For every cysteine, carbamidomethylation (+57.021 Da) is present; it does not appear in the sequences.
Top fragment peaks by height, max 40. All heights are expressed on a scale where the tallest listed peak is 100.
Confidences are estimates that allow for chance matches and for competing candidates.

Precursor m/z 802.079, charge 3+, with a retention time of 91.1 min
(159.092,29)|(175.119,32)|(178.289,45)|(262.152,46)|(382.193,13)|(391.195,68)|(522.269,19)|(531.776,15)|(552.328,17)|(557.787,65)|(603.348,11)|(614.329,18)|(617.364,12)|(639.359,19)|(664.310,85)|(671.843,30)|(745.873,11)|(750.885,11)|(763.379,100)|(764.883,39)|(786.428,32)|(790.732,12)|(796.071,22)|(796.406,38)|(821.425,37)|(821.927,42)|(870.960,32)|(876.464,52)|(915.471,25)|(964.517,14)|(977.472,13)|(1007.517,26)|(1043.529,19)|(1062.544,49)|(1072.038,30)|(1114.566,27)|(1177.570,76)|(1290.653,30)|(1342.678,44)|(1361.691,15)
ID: unidentified
Neutral mass: 2403.215 Da

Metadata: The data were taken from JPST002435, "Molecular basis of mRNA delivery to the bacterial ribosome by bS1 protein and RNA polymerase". The biological source of the sample is Escherichia coli. Recorded for this sample: fraction: peptide SEC fraction 8. The digestion used trypsin. Data were collected with HCD fragmentation on Orbitrap Fusion Lumos.